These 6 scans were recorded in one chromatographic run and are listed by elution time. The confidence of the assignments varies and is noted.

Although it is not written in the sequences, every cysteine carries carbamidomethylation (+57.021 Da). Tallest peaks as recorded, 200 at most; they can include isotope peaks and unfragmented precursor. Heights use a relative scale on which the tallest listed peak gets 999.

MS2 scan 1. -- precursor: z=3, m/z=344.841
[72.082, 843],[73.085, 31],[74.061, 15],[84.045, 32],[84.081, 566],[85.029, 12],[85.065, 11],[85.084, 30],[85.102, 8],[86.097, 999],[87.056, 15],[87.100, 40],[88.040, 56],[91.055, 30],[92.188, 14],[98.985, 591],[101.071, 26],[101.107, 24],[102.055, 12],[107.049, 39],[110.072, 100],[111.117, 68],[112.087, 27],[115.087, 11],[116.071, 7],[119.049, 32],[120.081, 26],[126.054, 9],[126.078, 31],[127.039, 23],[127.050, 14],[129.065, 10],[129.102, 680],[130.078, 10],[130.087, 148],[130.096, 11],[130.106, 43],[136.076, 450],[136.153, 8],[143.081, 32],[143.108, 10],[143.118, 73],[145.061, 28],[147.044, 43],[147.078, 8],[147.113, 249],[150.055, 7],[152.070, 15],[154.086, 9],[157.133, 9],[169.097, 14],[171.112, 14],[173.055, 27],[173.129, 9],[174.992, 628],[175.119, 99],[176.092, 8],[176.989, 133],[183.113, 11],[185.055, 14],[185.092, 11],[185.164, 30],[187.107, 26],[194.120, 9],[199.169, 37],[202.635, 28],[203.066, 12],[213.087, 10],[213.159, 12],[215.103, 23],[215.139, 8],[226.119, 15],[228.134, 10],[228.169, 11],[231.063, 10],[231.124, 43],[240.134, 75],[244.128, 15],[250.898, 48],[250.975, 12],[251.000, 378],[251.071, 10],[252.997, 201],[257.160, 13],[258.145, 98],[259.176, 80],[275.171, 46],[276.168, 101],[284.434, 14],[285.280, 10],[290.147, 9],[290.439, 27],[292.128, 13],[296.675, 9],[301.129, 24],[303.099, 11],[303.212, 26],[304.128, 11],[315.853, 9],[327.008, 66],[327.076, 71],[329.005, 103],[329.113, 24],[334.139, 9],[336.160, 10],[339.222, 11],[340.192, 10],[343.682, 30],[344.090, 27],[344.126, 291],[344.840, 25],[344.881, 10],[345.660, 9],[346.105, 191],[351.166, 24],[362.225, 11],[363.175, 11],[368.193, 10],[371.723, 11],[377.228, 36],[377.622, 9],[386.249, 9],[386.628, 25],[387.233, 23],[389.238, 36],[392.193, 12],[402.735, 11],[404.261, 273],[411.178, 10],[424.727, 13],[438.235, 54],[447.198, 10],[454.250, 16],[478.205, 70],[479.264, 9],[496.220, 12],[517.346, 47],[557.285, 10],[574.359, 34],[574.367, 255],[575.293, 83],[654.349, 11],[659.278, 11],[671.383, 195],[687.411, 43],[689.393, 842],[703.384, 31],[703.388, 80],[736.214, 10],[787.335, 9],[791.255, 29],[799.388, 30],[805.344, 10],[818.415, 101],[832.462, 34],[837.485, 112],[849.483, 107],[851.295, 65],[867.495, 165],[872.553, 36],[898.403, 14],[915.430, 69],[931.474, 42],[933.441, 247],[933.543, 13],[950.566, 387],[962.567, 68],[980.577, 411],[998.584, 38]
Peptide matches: {"VDDKHYQK": "high, 99%"}
Cleavages seen: 7 of 7; Source protein: Alpha-S2-casein (CSN1S2, P02663); Residues: 88-95; Species: Bos taurus
Interpreted peaks: 72.08 Imm-V, 129.10 y1-H2O, 84.08 Imm-K-NH3, 136.08 Imm-Y, 147.11 y1, 933.44 y7, 130.09 y1-NH3, 818.42 y6, 110.07 Imm-H, 258.15 y2-NH3, 575.29 y4, 703.39 y5, 915.43 y7-H2O, 88.04 Imm-D, 438.24 y3, 275.17 y2, 84.05 Imm-Q-NH3, 73.09 Imm-V M+1, 85.08 Imm-K-NH3 M+1, 187.11 a2, 101.07 Imm-Q, 344.84 p+++, 101.11 Imm-K, 215.10 b2, 74.06 y1++, 257.16 y2-H2O, 557.29 y4-H2O

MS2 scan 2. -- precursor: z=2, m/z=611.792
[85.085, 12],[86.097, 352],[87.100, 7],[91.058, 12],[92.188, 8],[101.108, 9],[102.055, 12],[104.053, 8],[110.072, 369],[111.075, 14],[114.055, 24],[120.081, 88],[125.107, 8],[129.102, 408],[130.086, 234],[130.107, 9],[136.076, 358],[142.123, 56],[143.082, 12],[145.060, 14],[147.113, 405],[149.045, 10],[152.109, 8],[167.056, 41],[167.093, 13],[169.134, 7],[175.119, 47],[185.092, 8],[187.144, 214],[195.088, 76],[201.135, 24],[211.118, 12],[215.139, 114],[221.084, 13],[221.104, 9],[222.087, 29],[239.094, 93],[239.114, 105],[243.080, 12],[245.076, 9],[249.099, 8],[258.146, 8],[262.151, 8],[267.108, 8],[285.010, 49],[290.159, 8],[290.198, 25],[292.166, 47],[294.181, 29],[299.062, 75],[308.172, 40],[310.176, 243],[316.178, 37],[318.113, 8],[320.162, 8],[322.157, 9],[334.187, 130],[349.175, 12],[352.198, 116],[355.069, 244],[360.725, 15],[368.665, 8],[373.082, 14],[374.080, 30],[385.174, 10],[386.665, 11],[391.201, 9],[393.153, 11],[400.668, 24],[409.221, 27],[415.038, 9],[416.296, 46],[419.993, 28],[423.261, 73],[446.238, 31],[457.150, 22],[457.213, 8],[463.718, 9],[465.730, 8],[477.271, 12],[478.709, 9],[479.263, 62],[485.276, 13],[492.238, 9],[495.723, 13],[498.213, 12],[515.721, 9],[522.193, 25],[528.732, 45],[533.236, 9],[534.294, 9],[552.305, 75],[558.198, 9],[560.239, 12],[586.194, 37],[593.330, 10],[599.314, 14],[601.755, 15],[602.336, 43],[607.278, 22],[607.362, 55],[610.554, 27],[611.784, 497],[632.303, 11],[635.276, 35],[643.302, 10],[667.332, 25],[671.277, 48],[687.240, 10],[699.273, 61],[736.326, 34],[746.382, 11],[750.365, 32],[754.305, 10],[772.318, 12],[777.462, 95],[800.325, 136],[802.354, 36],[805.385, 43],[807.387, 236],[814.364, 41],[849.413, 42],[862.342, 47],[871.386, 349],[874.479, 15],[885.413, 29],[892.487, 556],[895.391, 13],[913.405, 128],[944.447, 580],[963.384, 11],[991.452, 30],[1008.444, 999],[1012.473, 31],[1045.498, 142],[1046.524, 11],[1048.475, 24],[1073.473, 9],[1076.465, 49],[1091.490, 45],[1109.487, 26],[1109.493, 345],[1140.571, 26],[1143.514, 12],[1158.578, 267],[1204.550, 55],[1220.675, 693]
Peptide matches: {"ITHGM(ox)DELYK": "high, 99%"}
Cleavages seen: 9 of 9; Source protein: Green fluorescent protein (GFP, P42212); Residues: 229-238; Species: Aequorea victoria
Interpreted peaks: 1008.44 y8, 944.45 y8-CH4SO, 129.10 y1-H2O, 147.11 y1, 110.07 Imm-H, 136.08 Imm-Y, 86.10 Imm-L/I, 871.39 y7, 1109.49 y9, 310.18 y2, 807.39 y7-CH4SO, 130.09 y1-NH3, 187.14 a2, 1045.50 y9-CH4SO, 800.33 b7, 334.19 b3-H2O, 913.41 b8, 352.20 b3, 215.14 b2, 239.11 int. TH, 195.09 int. HG, 552.31 y4, 423.26 y3, 1076.47 b9, 671.28 b6, 292.17 y2-H2O, 1091.49 y9-H2O, 849.41 b8-CH4SO, 814.36 y6, 736.33 b7-CH4SO, 750.37 y6-CH4SO, 1012.47 b9-CH4SO, 885.41 a8, 409.22 b4, 667.33 y5, 1048.48 a9, 400.67 b7++, 457.15 int. HGM(ox)D, 111.08 Imm-H M+1, 167.09 int. HG-CO, 495.72 y8-H2O++, 895.39 b8-H2O, 102.06 Imm-E, 211.12 int. TH-CO, 101.11 Imm-K, 221.10 int. TH-H2O, 245.08 int. DE, 534.29 y4-H2O, 130.11 y1-H2O M+1, 457.21 b8++, 104.05 Imm-M, 87.10 Imm-L/I M+1

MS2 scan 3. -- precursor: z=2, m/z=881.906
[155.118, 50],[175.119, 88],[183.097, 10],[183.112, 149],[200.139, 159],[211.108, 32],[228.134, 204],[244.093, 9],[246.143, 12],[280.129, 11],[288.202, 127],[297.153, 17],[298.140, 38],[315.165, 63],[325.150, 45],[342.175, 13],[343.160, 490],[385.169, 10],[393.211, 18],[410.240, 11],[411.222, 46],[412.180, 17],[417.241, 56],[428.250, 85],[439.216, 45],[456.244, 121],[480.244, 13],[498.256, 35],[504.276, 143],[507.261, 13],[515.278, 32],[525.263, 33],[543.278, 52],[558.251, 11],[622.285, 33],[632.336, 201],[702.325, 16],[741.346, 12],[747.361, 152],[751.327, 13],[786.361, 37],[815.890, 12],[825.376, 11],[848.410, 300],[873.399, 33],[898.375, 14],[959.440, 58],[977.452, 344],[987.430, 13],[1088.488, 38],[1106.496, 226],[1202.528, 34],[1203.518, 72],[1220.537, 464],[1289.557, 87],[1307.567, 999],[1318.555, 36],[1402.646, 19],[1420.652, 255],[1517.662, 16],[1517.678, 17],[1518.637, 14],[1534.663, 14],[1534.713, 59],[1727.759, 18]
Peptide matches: {"NLN(deam)LSNEETDQSEIR": "fairly high, 90%", "N(deam)LNLSNEETDQSEIR": "very low, 5%"}
The doubt is over which residue is modified.
Cleavages seen: 13 of 14; Source protein: Partner and localizer of BRCA2 (PALB2, Q86YC2); Residues: 450-464; Species: Homo sapiens
Interpreted peaks for the first candidate: 1307.57 y11, 343.16 b3, 1220.54 y10, 977.45 y8, 848.41 y7, 1420.65 y12, 1106.50 y9, 228.13 b2, 632.34 y5, 200.14 a2, 747.36 y6, 504.28 y4, 288.20 y2, 456.24 b4, 175.12 y1, 1289.56 y11-H2O, 428.25 a4, 1203.52 y10-NH3, 315.17 a3, 959.44 y8-H2O, 417.24 y3, 543.28 b5, 439.22 b4-NH3, 325.15 b3-H2O, 1088.49 y9-H2O, 786.36 b7, 1202.53 y10-H2O, 873.40 p-NH3++, 525.26 b5-H2O, 515.28 a5, 211.11 b2-NH3, 1402.65 y12-H2O, 1517.68 y13-H2O, 898.38 b8-NH3, 244.09 int. NE

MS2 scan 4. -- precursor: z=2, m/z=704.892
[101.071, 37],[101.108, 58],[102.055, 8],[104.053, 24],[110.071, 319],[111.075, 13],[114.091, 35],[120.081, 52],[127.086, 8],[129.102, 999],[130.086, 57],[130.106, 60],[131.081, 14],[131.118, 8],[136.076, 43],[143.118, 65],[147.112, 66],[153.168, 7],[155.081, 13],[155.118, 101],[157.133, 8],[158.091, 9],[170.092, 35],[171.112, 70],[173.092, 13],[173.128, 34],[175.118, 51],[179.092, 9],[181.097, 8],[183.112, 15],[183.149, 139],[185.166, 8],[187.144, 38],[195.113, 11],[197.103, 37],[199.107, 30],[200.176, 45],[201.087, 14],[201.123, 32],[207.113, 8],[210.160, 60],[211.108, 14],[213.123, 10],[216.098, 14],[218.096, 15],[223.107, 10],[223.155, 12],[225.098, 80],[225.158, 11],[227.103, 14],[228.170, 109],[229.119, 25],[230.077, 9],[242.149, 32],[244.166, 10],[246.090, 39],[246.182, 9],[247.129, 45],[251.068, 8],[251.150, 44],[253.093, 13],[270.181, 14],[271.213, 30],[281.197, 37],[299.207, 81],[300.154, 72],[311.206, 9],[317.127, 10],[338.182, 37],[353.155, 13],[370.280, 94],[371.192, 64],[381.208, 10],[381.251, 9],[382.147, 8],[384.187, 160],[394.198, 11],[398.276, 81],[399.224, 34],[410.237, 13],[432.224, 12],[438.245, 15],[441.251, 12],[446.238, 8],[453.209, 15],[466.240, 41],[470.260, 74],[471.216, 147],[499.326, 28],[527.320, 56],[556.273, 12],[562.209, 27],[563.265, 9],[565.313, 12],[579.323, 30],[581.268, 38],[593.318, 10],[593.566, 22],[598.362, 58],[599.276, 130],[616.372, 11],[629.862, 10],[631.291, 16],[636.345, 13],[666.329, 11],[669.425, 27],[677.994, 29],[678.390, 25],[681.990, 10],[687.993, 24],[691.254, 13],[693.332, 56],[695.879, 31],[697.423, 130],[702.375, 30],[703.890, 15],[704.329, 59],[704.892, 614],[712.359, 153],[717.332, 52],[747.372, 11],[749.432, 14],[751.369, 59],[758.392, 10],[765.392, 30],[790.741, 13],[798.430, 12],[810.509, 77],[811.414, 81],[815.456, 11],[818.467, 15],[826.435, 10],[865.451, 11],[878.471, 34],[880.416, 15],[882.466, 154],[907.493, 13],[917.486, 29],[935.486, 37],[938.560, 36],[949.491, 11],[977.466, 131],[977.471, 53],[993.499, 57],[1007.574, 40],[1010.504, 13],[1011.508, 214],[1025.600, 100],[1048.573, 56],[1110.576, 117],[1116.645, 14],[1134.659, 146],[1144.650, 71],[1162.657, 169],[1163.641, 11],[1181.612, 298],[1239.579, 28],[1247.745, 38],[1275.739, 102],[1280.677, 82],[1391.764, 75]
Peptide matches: {"KVAVEAVIQSHLD": "high, 99%"}
Cleavages seen: 11 of 12; Source protein: Partner and localizer of BRCA2 (PALB2, Q86YC2); Residues: 422-434; Species: Homo sapiens
Interpreted peaks: 704.89 p++, 110.07 Imm-H, 1181.61 y11, 1011.51 y9, 1162.66 b11, 384.19 y3, 882.47 y8, 712.36 y6, 471.22 y4, 1134.66 a11, 697.42 b7, 599.28 y5, 1110.58 y10, 228.17 b2, 1275.74 b12, 1025.60 b10, 370.28 a4, 1280.68 y12, 398.28 b4, 299.21 b3, 225.10 int. SH, 810.51 b8, 300.15 int. AVE, 1144.65 b11-H2O, 171.11 int. VA, 143.12 int. VA-CO, 371.19 int. AVEA, 210.16 b2-H2O, 101.11 a1, 993.50 y9-H2O, 527.32 b5, 200.18 a2, 247.13 y2, 251.15 int. HL, 466.24 int. IQSH, 1247.75 a12, 581.27 y5-H2O, 101.07 Imm-Q, 281.20 b3-H2O, 197.10 int. SH-CO, 338.18 int. SHL, 938.56 b9, 399.22 int. VAVE, 242.15 int. IQ, 695.88 p-H2O++, 271.21 a3, 499.33 a5, 669.43 a7, 229.12 y2-H2O, 453.21 y4-H2O, 216.10 int. QS, 270.18 int. VAV, 201.09 int. EA, 111.08 Imm-H M+1, 353.16 int. QSH, 173.09 int. EA-CO, 223.16 int. HL-CO, 629.86 b12-NH3++, 381.25 b4-NH3, 102.06 Imm-E

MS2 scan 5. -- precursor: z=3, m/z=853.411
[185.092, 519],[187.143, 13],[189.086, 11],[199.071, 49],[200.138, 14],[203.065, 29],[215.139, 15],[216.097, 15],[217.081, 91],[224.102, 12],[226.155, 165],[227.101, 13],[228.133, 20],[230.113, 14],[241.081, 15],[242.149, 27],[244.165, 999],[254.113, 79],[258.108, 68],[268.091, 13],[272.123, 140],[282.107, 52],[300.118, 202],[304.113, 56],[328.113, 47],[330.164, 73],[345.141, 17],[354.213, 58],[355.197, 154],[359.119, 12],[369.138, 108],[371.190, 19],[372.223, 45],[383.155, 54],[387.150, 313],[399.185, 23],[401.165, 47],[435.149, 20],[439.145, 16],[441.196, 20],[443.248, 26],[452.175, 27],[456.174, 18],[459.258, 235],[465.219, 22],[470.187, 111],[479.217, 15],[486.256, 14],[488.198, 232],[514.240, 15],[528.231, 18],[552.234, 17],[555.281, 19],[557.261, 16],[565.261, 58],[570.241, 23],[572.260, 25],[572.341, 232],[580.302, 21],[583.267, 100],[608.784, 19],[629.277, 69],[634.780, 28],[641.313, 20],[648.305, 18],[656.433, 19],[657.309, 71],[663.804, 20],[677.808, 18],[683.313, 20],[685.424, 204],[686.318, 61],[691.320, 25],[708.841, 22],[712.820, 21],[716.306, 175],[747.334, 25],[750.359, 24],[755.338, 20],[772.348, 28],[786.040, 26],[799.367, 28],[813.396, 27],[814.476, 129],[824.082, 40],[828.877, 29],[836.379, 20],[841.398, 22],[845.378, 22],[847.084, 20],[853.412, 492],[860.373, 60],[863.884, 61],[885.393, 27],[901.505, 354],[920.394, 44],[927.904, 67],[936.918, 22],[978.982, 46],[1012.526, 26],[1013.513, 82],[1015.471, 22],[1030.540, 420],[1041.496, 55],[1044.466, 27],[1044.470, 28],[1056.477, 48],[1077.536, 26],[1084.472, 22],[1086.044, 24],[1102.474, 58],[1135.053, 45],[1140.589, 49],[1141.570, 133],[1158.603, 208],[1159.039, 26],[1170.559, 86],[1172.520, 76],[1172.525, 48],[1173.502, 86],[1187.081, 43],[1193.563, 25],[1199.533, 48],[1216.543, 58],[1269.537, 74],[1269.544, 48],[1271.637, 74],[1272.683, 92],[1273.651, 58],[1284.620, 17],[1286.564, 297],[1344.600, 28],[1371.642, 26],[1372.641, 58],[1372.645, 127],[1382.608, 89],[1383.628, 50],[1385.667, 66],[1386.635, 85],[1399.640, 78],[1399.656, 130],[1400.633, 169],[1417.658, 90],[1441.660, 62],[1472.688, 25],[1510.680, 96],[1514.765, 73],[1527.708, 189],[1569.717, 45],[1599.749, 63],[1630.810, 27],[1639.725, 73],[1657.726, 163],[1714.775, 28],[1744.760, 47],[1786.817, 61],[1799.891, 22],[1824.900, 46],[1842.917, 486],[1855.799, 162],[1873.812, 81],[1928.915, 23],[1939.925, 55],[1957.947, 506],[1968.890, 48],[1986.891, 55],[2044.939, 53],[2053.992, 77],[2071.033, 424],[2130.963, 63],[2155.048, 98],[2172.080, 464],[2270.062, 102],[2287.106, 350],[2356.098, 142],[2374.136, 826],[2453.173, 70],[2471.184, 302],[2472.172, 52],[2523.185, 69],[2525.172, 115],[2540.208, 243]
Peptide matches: {"SPSDTLDGRNENLQESEILSQPK as its M+1 isotope": "very low, 20%", "SPSDTLDGRN(deam)ENLQESEILSQPK": "very low, 15%", "SPSDTLDGRNEN(deam)LQESEILSQPK": "very low, 10%"}
Interpreted peaks for the first candidate: 244.17 y2, 185.09 b2, 1030.54 y9, 901.51 y8, 387.15 b4, 1286.56 b12, 459.26 y4, 488.20 b5, 572.34 y5, 1158.60 y10, 685.42 y6, 300.12 int. PSD, 1527.71 b14, 716.31 b7, 1400.63 b13 M+1, 226.16 y2-H2O, 1855.80 b17-NH3, 355.20 y3-NH3, 2356.10 y21-NH3, 272.12 b3, 1141.57 y10-NH3, 814.48 y7, 1372.65 a13 M+1, 470.19 b5-H2O, 369.14 b4-H2O, 583.27 b6-H2O, 1510.68 b14-NH3, 217.08 int. DT, 1382.61 b13-NH3, 1013.51 y9-NH3, 254.11 b3-H2O, 1399.64 b13, 1172.52 b11, 1269.54 b12-NH3, 330.16 int. DTL, 1514.77 y13, 1639.73 b15-NH3, 2453.17 y22-NH3, 629.28 int. PSDTLD, 258.11 int. QE, 927.90 b17-H2O++, 863.88 b16-NH3++, 1372.64 a13 M+1, 354.21 y3-H2O, 304.11 int. SDT, 1939.93 y17-NH3, 1041.50 b19-NH3++, 282.11 int. PSD-H2O, 1140.59 y10-H2O, 199.07 int. DT-H2O, 1968.89 b18-NH3, 401.17 int. PSDT, 978.98 y17++, 1824.90 y16-NH3, 372.22 y3, 1135.05 y20-NH3++, 1187.08 y21++, 203.07 int. SD, 828.88 b15++, 634.78 b12-H2O++, 242.15 int. LQ, 1012.53 y9-H2O, 1371.64 a13, 1077.54 y19-NH3++, 443.25 int. SEIL, 691.32 b13-H2O++, 1086.04 y19++, 936.92 b17++, 465.22 b9++, 228.13 int. NL, 755.34 b14-H2O++, 847.08 p-H2O+++, 371.19 int. LQE, 345.14 int. QES, 514.24 int. RNEN, 215.14 int. TL, 216.10 int. SQ, 200.14 int. NL-CO, 230.11 int. QE-CO, 187.14 int. TL-CO, 189.09 int. DT-CO

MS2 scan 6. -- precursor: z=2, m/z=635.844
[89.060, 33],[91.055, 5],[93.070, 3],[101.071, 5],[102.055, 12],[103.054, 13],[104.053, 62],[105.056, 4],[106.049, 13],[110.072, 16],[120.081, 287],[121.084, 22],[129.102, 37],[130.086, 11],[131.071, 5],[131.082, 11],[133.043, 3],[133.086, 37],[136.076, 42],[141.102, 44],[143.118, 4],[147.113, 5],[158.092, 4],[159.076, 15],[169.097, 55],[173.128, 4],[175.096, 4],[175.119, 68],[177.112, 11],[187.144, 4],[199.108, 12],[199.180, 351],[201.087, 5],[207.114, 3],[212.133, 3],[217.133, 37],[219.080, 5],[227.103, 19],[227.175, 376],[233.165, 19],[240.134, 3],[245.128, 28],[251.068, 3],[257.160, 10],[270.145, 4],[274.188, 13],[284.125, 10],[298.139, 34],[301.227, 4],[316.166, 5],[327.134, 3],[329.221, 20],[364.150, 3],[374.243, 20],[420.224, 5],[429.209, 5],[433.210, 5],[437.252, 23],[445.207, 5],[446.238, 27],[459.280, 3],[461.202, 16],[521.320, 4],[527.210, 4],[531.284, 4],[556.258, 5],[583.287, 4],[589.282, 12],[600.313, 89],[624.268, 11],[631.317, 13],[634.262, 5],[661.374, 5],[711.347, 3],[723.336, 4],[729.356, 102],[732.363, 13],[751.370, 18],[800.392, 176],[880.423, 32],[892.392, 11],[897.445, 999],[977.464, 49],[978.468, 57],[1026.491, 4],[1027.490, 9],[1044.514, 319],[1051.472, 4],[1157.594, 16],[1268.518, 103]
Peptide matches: {"LLFPAEYYVR": "high, 99%"}
Cleavages seen: 9 of 9; Source protein: Partner and localizer of BRCA2 (PALB2, Q86YC2); Residues: 402-411; Species: Homo sapiens
Interpreted peaks: 897.45 y7, 227.18 b2, 199.18 a2, 1044.51 y8, 120.08 Imm-F, 800.39 y6, 729.36 y5, 600.31 y4, 175.12 y1, 169.10 int. PA, 141.10 int. PA-CO, 136.08 Imm-Y, 217.13 int. FP-CO, 298.14 int. PAE, 880.42 y7-NH3, 245.13 int. FP, 437.25 y3, 121.08 Imm-F M+1, 374.24 b3, 461.20 int. PAEY, 1157.59 y9, 274.19 y2, 102.06 Imm-E, 624.27 int. PAEYY, 257.16 y2-NH3, 1027.49 y8-NH3, 445.21 int. FPAE, 420.22 y3-NH3, 316.17 int. FPA, 201.09 int. AE, 723.34 int. PAEYYV, 583.29 y4-NH3, 527.21 int. AEYY, 158.09 y1-NH3, 711.35 y5-H2O, 364.15 int. AEY, 327.13 int. YY

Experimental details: Taxon: Homo sapiens. Enzyme used for proteolysis: trypsin. Tandem mass spectra were obtained on Q Exactive by means of HCD fragmentation.